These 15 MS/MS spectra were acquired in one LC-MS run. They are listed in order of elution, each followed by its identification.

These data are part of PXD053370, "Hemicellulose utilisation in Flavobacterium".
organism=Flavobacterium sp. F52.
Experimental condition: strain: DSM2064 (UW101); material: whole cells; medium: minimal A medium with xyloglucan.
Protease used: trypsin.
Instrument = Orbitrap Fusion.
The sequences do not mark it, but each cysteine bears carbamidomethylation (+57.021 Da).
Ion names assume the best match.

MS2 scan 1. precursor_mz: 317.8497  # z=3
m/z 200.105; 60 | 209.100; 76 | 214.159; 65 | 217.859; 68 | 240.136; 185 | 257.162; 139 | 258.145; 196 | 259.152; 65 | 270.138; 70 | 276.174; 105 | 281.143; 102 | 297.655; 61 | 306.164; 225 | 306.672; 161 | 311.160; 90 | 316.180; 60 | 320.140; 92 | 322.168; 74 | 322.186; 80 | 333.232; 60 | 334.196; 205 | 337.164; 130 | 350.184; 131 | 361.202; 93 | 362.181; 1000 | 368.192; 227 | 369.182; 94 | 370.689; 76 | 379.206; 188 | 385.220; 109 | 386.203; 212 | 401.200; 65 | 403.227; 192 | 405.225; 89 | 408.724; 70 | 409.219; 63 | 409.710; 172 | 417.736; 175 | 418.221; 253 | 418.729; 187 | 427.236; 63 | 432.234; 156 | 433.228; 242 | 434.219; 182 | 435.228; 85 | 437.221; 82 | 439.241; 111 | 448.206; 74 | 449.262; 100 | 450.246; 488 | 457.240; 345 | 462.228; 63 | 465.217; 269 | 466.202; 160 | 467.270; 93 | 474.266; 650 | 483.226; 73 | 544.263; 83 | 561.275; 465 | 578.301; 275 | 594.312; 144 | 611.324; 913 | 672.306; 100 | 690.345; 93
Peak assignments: 403.227 = y(3) +QQK; 474.266 = y(4) +A; 611.324 = y(5) +H; 306.164 = y(5)²⁺; 257.162 = y(2)-H2O; 258.145 = y(2)-NH3; 385.220 = y(3)-H2O; 386.203 = y(3)-NH3; 457.240 = y(4)-NH3; 297.655 = y(5)-NH3²⁺; 418.221 = y(7)-NH3²⁺; 322.186 = internal-IHA; 337.164 = internal-HAQ; 379.206 = internal-QIH; 450.246 = internal-QIHA
Shortlist:
#1 VQIHAQQK: 0.90

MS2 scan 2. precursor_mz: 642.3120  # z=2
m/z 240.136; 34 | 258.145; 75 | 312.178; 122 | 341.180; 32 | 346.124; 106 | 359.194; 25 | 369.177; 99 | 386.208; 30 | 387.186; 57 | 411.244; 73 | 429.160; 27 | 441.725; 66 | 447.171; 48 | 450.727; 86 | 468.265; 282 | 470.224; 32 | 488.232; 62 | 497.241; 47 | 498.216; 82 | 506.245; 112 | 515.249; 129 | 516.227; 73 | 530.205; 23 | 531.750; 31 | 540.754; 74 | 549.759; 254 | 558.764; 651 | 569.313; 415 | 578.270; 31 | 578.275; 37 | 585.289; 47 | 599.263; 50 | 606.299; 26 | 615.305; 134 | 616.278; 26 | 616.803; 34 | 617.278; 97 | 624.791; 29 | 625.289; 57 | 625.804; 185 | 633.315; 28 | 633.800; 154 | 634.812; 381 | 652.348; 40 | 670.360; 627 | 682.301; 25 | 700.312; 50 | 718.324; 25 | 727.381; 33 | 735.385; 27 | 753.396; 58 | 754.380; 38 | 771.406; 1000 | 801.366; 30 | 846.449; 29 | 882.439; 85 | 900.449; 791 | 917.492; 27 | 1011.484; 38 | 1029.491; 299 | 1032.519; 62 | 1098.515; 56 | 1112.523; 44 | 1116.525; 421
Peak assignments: 846.449 = y(7); 917.492 = y(8) +A; 1032.519 = y(9) +D; 585.289 = y(10)²⁺ +H; 900.449 = y(8)-NH3; 633.315 = precursor-H2O²⁺; 633.800 = precursor-NH3²⁺
Shortlist:
#1 NHDAVEETQLK: 0.90

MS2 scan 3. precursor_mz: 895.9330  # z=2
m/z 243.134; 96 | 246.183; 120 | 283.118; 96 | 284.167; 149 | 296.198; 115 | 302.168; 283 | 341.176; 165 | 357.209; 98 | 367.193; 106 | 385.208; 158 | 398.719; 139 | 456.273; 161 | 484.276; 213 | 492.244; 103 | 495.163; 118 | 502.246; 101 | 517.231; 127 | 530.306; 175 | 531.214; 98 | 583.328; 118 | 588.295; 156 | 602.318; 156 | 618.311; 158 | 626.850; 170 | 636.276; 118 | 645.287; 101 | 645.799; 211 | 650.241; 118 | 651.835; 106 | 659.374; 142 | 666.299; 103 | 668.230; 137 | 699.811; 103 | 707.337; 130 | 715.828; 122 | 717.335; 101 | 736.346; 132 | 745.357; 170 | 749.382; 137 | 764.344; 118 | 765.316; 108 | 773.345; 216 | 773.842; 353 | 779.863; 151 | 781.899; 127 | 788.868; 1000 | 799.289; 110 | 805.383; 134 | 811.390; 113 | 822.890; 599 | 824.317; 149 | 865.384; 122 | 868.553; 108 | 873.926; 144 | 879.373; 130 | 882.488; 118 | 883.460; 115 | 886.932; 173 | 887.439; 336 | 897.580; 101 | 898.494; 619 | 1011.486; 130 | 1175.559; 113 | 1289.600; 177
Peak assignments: 246.183 = y(2) +VK; 530.306 = y(4) +HF; 1011.486 = y(8); 1289.600 = y(10) +DY; 645.287 = y(10)²⁺; 745.357 = y(12)²⁺ +TV; 788.868 = y(13)²⁺ +S; 302.168 = b(3) +TIS; 699.811 = b(12)²⁺; 773.345 = b(13)²⁺ +F; 822.890 = b(14)²⁺ +V; 736.346 = y(12)-H2O²⁺; 779.863 = y(13)-H2O²⁺; 385.208 = b(4)-H2O; 484.276 = b(5)-H2O; 764.344 = b(13)-H2O²⁺; 886.932 = precursor-H2O²⁺; 887.439 = precursor-NH3²⁺; 773.842 = b(13)²⁺ 13C
Shortlist:
#1 TISTVDYESHQHFVK: 0.99

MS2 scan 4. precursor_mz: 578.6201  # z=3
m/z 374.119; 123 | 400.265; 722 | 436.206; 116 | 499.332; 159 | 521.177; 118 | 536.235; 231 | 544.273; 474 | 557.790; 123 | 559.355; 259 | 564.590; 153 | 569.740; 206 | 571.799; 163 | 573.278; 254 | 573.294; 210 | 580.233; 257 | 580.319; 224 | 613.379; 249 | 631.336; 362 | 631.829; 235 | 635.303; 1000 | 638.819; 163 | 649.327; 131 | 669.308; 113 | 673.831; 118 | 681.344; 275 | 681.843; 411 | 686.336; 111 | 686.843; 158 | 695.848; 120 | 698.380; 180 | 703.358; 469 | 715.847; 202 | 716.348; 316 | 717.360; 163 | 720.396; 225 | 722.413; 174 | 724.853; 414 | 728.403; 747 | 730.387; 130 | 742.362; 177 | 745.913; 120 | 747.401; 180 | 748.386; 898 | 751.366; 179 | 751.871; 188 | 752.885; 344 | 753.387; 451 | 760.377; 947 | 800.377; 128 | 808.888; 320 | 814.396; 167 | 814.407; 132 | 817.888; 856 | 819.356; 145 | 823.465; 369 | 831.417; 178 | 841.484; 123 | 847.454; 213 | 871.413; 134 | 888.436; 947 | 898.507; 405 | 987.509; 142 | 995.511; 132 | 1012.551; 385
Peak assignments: 400.265 = y(3) +PKR; 499.332 = y(4) +V; 613.379 = y(5) +N; 728.403 = y(6) +D; 841.484 = y(7) +I; 898.507 = y(8) +G; 1012.551 = y(9) +N; 580.319 = y(10)²⁺ +F; 681.344 = y(12)²⁺ +SD; 724.853 = y(13)²⁺ +S; 760.377 = y(14)²⁺ +A; 817.888 = y(15)²⁺ +D; 571.799 = y(10)-NH3²⁺; 715.847 = y(13)-H2O²⁺; 716.348 = y(13)-NH3²⁺; 751.366 = y(14)-H2O²⁺; 751.871 = y(14)-NH3²⁺; 808.888 = y(15)-H2O²⁺; 681.843 = y(12)²⁺ 13C
Shortlist:
#1 VDASSDFNGIDNVPKR: 0.99

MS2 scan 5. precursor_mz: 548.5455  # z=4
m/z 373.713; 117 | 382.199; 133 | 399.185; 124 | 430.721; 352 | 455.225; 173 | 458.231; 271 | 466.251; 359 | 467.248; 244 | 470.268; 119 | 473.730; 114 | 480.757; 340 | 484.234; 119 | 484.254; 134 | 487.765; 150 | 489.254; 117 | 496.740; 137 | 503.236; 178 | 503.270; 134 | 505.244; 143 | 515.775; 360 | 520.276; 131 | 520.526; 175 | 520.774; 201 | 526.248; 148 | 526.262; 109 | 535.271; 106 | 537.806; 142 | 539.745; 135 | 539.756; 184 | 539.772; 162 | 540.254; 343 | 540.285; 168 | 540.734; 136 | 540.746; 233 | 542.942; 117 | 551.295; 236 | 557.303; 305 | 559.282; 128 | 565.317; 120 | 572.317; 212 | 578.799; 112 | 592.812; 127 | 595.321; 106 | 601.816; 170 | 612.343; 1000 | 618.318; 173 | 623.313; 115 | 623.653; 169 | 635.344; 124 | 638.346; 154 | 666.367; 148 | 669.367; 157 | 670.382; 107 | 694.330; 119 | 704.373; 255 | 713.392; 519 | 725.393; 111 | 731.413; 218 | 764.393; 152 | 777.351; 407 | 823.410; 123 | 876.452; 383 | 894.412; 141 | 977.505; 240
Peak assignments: 612.343 = y(5); 713.392 = y(6) +T; 876.452 = y(7) +Y; 977.505 = y(8) +T; 489.254 = y(8)²⁺; 623.313 = y(16)³⁺; 520.276 = y(18)⁴⁺ +PL; 572.317 = b(10)²⁺; 595.321 = y(5)-NH3; 503.236 = internal-HHLD; 520.526 = y(18)⁴⁺ 13C; 520.774 = y(18)⁴⁺ 13C2; 623.653 = y(16)³⁺ 13C
Shortlist:
#1 LPLFHHLDVAATYTPRPDK: 0.90

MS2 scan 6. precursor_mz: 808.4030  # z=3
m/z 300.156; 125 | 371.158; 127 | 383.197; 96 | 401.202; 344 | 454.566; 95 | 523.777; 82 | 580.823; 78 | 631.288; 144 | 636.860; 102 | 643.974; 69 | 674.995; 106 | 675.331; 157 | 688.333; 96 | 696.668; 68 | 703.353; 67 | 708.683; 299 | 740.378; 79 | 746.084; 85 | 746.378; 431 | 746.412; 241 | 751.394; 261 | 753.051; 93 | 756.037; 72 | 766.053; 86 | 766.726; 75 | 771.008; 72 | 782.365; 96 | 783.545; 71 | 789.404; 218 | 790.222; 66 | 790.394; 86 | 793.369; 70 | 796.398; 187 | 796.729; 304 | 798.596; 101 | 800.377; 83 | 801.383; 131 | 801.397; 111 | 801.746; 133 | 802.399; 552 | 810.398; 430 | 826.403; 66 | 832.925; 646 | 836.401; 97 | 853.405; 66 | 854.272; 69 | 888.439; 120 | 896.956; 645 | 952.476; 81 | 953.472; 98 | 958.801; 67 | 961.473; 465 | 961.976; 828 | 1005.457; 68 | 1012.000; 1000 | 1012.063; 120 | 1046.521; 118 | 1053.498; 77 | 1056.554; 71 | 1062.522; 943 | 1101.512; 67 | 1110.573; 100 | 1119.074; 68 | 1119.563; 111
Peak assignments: 789.404 = y(7); 523.777 = y(9)²⁺ +EK; 636.860 = y(11)²⁺ +LI; 751.394 = y(13)²⁺ +ND; 832.925 = y(14)²⁺ +Y; 896.956 = y(15)²⁺ +Q; 961.473 = y(16)²⁺ +E; 1012.000 = y(17)²⁺ +T; 1062.522 = y(18)²⁺ +T; 708.683 = y(18)³⁺; 1119.074 = y(19)²⁺ +L; 746.378 = y(19)³⁺; 300.156 = b(3) +GEL; 401.202 = b(4) +T; 631.288 = b(6) +TE; 888.439 = y(15)-NH3²⁺; 952.476 = y(16)-H2O²⁺; 802.399 = precursor-H2O³⁺; 961.976 = y(16)²⁺ 13C
Shortlist:
#1 GELTTEQYNDLIEKETEAAIR: 0.99

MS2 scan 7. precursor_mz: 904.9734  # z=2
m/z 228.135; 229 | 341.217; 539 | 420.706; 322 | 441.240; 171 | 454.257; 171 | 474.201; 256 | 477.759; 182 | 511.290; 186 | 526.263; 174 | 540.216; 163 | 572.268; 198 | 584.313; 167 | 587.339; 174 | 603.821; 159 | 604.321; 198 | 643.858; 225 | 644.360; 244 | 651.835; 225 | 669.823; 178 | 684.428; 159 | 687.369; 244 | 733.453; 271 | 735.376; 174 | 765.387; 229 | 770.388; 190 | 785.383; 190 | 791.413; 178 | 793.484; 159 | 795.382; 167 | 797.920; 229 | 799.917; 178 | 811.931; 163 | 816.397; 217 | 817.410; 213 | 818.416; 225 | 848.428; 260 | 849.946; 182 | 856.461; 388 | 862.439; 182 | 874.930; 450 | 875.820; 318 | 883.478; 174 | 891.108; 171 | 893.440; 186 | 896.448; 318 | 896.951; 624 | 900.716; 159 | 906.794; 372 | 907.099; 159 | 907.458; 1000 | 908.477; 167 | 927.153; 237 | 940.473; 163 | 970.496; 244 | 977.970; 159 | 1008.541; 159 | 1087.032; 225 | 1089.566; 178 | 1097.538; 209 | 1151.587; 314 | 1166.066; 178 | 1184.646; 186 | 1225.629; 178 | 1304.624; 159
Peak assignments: 883.478 = y(7); 940.473 = y(8) +G; 791.413 = y(14)²⁺; 848.428 = y(15)²⁺ +N; 228.135 = b(2) +IN; 341.217 = b(3) +L; 669.823 = y(12)-NH3²⁺; 908.477 = b(9)-H2O
Shortlist:
#1 INLIGDDKGGLYLFDR: 0.90

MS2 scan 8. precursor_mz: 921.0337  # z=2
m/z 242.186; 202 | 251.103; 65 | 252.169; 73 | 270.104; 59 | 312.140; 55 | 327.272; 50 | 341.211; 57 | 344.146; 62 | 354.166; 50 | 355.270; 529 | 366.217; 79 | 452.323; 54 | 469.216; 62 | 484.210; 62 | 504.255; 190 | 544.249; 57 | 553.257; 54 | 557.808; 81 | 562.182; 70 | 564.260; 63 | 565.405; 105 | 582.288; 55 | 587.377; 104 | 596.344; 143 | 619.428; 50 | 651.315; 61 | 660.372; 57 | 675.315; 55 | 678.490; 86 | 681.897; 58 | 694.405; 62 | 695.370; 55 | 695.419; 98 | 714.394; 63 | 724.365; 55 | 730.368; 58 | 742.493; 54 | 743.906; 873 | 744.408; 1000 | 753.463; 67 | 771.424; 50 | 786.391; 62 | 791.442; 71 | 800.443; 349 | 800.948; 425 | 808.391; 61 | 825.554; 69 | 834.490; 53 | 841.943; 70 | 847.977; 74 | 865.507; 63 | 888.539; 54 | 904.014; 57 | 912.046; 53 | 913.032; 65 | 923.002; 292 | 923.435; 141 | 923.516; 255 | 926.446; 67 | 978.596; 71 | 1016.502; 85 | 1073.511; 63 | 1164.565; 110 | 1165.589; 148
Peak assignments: 504.255 = y(4); 1016.502 = y(9); 582.288 = y(10)²⁺ +F; 695.370 = y(12)²⁺ +LL; 743.906 = y(13)²⁺ +P; 800.443 = y(14)²⁺ +I; 242.186 = b(2) +LK; 355.270 = b(3) +I; 452.323 = b(4) +P; 565.405 = b(5) +L; 678.490 = b(6) +L; 825.554 = b(7) +F; 847.977 = b(15)²⁺; 791.442 = y(14)-H2O²⁺; 327.272 = a(3); 912.046 = precursor-H2O²⁺; 744.408 = y(13)²⁺ 13C; 800.948 = y(14)²⁺ 13C
Shortlist:
#1 LKIPLLFGQDVIHGYK: 0.85
#2 IKIPLLFGQDVIHGYK: 0.15
Mass alone cannot separate the I and L versions.

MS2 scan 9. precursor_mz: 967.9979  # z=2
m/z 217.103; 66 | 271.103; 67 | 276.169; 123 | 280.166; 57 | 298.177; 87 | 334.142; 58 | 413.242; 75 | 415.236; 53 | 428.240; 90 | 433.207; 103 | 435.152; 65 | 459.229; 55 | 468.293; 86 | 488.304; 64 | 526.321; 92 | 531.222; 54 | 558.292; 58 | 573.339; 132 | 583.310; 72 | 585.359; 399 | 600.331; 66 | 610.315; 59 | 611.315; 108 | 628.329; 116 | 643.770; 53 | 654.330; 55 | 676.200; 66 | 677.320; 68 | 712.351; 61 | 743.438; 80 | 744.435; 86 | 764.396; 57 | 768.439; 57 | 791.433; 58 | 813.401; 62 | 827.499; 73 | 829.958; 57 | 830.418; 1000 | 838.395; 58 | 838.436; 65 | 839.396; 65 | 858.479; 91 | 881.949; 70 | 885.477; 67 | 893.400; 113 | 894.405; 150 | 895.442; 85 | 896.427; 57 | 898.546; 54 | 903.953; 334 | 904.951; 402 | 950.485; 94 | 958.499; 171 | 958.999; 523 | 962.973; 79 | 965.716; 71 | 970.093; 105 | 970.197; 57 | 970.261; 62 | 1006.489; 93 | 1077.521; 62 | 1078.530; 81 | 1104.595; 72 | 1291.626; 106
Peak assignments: 677.320 = y(6); 893.400 = y(8) +SE; 1006.489 = y(9) +I; 1077.521 = y(10) +A; 1291.626 = y(12) +VD; 830.418 = y(16)²⁺; 903.953 = y(17)²⁺ +F; 276.169 = b(2) +KF; 573.339 = b(5) +PSI; 743.438 = b(7) +AV; 858.479 = b(8) +D; 838.395 = b(16)²⁺; 895.442 = y(17)-NH3²⁺; 958.999 = precursor-H2O²⁺; 280.166 = internal-PSI-H2O; 298.177 = internal-PSI; 583.310 = internal-PSIAVD; 1078.530 = y(10) 13C
Shortlist:
#1 KFPSIAVDAISEMGDNLK: 0.99

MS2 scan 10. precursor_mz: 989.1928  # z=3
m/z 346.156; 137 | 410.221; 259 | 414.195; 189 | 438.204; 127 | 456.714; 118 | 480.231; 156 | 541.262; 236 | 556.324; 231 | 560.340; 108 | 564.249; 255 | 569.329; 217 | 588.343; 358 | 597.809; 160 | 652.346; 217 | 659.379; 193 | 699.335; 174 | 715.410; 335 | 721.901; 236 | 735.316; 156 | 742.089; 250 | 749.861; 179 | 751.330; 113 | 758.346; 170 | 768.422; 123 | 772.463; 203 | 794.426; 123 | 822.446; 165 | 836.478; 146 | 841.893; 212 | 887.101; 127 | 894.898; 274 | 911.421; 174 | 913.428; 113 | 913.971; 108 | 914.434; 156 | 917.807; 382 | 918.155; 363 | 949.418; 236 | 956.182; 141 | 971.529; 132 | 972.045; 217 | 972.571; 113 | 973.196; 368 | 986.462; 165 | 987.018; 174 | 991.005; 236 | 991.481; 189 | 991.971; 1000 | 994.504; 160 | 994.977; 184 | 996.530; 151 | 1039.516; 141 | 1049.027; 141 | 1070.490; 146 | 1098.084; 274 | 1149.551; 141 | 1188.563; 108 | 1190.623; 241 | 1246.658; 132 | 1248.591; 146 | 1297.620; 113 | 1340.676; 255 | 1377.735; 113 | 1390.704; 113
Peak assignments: 699.335 = y(6); 911.421 = y(8) +PD; 541.262 = y(10)²⁺ +GI; 597.809 = y(11)²⁺ +L; 588.343 = b(5); 659.379 = b(6) +A; 772.463 = b(7) +L; 972.571 = b(9) +VT; 971.529 = b(19)²⁺; 1039.516 = y(20)-NH3²⁺; 560.340 = a(5)
Shortlist:
#1 TLPYIALVTKPGVTMADLGIPDDGDHKK: 0.90

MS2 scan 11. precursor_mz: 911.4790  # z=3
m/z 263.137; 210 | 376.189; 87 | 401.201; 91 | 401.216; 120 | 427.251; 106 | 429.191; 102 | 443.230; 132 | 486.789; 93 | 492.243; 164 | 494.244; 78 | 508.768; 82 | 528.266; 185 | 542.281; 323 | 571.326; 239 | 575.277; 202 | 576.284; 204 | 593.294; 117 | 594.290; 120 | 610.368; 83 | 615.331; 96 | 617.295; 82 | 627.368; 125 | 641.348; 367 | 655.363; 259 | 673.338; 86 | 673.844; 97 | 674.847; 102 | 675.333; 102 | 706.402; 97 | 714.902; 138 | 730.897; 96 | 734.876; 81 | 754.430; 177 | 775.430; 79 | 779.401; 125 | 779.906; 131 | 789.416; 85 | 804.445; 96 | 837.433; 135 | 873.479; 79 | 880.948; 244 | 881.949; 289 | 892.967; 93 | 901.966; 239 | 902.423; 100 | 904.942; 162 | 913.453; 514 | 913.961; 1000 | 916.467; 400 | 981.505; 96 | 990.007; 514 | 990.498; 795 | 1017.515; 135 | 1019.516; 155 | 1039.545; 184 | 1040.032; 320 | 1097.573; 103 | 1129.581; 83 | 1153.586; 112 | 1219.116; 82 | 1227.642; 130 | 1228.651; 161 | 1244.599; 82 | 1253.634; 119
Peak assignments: 443.230 = y(4); 571.326 = y(5) +K; 673.338 = y(12)²⁺; 837.433 = y(15)²⁺ +TNL; 880.948 = y(16)²⁺ +S; 916.467 = y(17)²⁺ +A; 990.007 = y(18)²⁺ +F; 1039.545 = y(19)²⁺ +V; 1153.586 = y(21)²⁺ +DL; 1253.634 = y(23)²⁺ +AE; 427.251 = b(4); 542.281 = b(5) +D; 655.363 = b(6) +L; 754.430 = b(7) +V; 1129.581 = y(10)-H2O; 981.505 = y(18)-NH3²⁺; 627.368 = a(6); 673.844 = y(12)²⁺ 13C
Shortlist:
#1 LIAEDLVFASTNLPTEAYNVKPNGR: 0.90

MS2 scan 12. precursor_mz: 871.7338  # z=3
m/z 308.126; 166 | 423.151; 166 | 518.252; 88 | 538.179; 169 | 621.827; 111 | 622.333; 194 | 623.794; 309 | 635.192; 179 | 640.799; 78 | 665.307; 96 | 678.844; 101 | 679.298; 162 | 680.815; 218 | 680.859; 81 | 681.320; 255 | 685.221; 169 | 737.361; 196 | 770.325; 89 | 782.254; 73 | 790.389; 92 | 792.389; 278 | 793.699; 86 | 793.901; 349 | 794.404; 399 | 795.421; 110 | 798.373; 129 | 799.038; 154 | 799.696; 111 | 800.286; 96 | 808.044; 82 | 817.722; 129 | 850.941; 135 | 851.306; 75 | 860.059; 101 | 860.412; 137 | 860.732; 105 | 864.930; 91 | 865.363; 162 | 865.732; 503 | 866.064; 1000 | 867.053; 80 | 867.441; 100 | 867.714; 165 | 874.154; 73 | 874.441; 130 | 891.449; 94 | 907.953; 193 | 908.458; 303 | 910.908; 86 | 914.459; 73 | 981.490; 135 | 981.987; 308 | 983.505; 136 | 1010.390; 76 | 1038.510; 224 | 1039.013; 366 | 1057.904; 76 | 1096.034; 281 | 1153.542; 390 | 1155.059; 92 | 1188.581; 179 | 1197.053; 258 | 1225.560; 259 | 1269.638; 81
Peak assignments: 623.794 = y(10)²⁺; 680.815 = y(11)²⁺ +N; 737.361 = y(12)²⁺ +I; 793.901 = y(13)²⁺ +I; 907.953 = y(15)²⁺ +DI; 981.490 = y(16)²⁺ +F; 1038.510 = y(17)²⁺ +N; 1096.034 = y(18)²⁺ +D; 1153.542 = y(19)²⁺ +D; 1197.053 = y(20)²⁺ +S; 798.373 = y(20)³⁺; 1225.560 = y(21)²⁺ +G; 308.126 = b(3) +YGS; 423.151 = b(4) +D; 538.179 = b(5) +D; 635.192 = b(6)-NH3; 782.254 = b(7)-NH3; 1010.390 = b(9)-NH3; 865.732 = precursor-H2O³⁺; 866.064 = precursor-NH3³⁺; 681.320 = y(11)²⁺ 13C; 794.404 = y(13)²⁺ 13C; 908.458 = y(15)²⁺ 13C; 981.987 = y(16)²⁺ 13C; 1039.013 = y(17)²⁺ 13C
Shortlist:
#1 YGSDDNFDIIINPDKGDMEIWR: 0.99

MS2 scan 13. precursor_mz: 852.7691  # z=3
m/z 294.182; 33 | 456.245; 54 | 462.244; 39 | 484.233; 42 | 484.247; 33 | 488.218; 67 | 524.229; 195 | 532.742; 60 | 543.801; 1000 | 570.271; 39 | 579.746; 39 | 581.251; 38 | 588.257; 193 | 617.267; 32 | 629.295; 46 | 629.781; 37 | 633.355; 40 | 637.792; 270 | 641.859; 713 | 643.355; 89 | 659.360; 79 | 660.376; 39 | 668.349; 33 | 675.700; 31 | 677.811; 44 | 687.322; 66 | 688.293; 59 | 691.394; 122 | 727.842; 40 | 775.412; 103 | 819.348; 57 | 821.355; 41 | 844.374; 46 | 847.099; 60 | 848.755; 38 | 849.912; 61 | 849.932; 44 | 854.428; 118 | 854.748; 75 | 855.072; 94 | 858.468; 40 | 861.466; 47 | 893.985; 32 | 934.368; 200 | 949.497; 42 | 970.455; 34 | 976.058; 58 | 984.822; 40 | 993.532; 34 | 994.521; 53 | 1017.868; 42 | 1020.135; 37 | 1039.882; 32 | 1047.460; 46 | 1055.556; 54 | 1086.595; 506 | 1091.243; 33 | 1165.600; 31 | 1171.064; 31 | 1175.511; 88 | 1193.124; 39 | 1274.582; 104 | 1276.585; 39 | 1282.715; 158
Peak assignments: 775.412 = y(7); 1086.595 = y(10) +PTI; 543.801 = y(10)²⁺; 1282.715 = y(12) +PV; 641.859 = y(12)²⁺; 691.394 = y(13)²⁺ +V; 617.267 = b(5); 819.348 = b(7) +AM; 934.368 = b(8) +D; 1047.460 = b(9) +L; 1175.511 = b(10) +Q; 1274.582 = b(11) +V; 643.355 = y(6)-NH3; 847.099 = precursor-NH3³⁺; 294.182 = internal-PVP; 456.245 = internal-DLQV; 488.218 = internal-MDLQ
Shortlist:
#1 WTSQNAMDLQVPVPTIDAAVIMR: 0.90

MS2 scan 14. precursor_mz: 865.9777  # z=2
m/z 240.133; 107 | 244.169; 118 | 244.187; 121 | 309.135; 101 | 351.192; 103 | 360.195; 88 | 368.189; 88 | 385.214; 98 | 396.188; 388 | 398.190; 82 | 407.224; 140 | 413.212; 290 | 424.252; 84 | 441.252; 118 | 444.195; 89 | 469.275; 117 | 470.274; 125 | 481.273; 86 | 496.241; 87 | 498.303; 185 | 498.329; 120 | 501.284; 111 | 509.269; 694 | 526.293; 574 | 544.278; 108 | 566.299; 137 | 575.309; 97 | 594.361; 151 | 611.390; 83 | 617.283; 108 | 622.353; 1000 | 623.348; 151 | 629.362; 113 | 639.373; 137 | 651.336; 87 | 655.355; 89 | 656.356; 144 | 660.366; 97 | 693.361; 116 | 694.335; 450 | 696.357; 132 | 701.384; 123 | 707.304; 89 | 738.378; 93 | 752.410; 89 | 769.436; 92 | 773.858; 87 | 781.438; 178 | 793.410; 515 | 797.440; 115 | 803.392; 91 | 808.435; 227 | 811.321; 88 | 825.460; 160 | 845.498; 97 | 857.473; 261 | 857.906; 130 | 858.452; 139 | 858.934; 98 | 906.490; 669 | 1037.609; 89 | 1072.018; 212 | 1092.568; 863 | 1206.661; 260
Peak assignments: 244.169 = y(2) +PK; 407.224 = y(3) +Y; 694.335 = y(6) +ESA; 793.410 = y(7) +V; 906.490 = y(8) +L; 1092.568 = y(9) +W; 413.212 = b(5); 526.293 = b(6) +L; 639.373 = b(7) +L; 825.460 = b(8) +W; 1037.609 = b(10) +LV; 396.188 = b(5)-NH3; 509.269 = b(6)-NH3; 622.353 = b(7)-NH3; 808.435 = b(8)-NH3; 498.303 = a(6); 857.473 = precursor-NH3²⁺
Shortlist:
#1 GLAGNLLWLVESAYPK: 0.99

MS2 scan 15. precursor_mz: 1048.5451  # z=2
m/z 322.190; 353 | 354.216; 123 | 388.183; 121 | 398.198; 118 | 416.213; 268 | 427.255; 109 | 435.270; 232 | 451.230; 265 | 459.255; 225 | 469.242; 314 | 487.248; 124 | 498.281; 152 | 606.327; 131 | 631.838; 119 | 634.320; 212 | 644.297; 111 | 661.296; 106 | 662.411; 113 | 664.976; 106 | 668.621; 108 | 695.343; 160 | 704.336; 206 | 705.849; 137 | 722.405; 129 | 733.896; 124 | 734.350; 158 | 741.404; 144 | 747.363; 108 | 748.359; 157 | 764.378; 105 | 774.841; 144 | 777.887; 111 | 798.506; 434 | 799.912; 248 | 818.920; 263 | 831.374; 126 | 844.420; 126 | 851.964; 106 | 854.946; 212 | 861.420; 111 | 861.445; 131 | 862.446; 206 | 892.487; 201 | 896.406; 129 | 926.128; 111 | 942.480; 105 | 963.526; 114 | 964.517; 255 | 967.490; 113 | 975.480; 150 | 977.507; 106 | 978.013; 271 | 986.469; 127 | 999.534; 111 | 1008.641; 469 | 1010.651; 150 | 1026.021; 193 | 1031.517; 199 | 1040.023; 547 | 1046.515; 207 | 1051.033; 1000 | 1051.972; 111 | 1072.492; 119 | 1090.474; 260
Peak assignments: 322.190 = y(2) +FR; 435.270 = y(3) +I; 662.411 = y(5) +NL; 892.487 = y(7) +TE; 963.526 = y(8) +A; 854.946 = y(15)²⁺; 977.507 = y(18)²⁺ +TGS; 388.183 = b(5); 487.248 = b(6) +V; 634.320 = b(7) +F; 748.359 = b(8) +N; 861.445 = b(9) +L; 975.480 = b(10) +N; 1046.515 = b(11) +A; 469.242 = b(6)-H2O; 844.420 = b(9)-NH3; 459.255 = a(6); 606.327 = a(7); 1040.023 = precursor-NH3²⁺
Shortlist:
#1 AATGSVFNLNASATENLIFR: 0.99